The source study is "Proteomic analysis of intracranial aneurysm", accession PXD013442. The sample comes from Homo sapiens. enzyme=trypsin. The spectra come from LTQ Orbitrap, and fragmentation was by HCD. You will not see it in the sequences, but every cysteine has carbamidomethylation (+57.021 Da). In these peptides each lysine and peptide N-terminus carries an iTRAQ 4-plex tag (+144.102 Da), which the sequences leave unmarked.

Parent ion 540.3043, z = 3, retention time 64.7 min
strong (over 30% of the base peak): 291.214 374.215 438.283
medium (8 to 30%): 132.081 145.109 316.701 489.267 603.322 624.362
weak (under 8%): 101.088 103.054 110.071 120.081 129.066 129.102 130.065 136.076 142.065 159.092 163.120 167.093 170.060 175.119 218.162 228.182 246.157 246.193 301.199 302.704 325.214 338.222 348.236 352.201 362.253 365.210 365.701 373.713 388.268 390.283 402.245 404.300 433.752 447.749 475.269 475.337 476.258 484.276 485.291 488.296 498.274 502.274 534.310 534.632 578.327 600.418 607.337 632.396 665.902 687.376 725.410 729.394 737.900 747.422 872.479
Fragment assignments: 291.214 = y1, 438.283 = y2, 624.362 = y3, 725.410 = y4, 872.479 = y5, 687.376 = y8++, 246.157 = b1, 632.396 = b3, 316.701 = b3++, 747.422 = b4, 374.215 = b4++, 447.749 = b5++, 498.274 = b6++, 607.337 = y3-NH3, 365.210 = b4-H2O++, 365.701 = b4-NH3++, 489.267 = b6-H2O++, 218.162 = a1, 534.632 = precursor-NH3+++, 502.274 = KND internal, 120.081 = F immonium, 159.092 = W immonium, 145.109 = intact tag
Peptide: TKNDFTWFK (almost certain)
Mods: only the fixed ones | Molecular formula: C69[13C]9H115N16[15N]3O18 | Precursor mass error: +1.9 ppm | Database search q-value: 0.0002 | Source protein: Complement factor H (CFH, P08603) | Residues: 519-527 | Order not fixed by the main ion series: K2-N3